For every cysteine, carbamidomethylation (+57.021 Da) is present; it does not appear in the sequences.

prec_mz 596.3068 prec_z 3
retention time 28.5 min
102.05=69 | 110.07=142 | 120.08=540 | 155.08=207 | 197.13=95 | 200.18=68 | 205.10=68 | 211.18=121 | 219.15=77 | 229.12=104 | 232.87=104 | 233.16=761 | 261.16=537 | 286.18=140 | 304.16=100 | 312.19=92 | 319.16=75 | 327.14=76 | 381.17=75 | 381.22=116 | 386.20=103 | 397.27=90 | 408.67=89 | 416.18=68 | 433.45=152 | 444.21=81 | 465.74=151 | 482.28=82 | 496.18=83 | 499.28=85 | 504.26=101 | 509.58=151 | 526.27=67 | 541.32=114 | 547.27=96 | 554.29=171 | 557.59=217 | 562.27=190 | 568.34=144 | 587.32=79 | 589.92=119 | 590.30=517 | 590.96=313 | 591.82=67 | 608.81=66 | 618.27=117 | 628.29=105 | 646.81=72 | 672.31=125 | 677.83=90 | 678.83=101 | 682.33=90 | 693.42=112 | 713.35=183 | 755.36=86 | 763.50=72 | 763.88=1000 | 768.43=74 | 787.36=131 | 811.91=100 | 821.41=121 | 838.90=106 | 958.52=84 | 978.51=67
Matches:
  FLTAVNLEHPEM[Oxidation]LEK (90%)
PTMs: oxidation on M12
Formula: C80H127N19O25S
Error: +0.8 ppm
Cleavages seen: 4 of 14
Protein match: Glutathione S-transferase kappa 1 (GSTK1, Q9Y2Q3)
Protein's organism: Homo sapiens
Order not fixed by the main ion series: F1-L2, N6-K15
Interpreted peaks:
102.05 → Imm-E
110.07 → Imm-H
120.08 → Imm-F
233.16 → a2
261.16 → b2
286.18 → int LTA
386.20 → int TAVN
504.26 → b9-H2O++
509.58 → y13+++
562.27 → y9-H2O++
590.30 → precursor-H2O+++
628.29 → y10++
677.83 → y11++
713.35 → y12++
755.36 → y13-NH3++
763.88 → y13++
811.91 → y14-NH3++

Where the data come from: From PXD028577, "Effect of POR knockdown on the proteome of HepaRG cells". Biological source: Homo sapiens. Proteomic effects of CRISPR/Cas9-mediated POR knockdown in the human hepatic cell line HepaRG were studied. Two independent POR knockdown lines were compared with a vector control line using label-free LC-MS/MS, with three biological replicates each. Recorded for this sample: strain: HepaRG; material: differentiated HepaRG cells; genotype: vector control. Protease: trypsin. MS instrument: 6550 iFunnel Q-TOF LC/MS.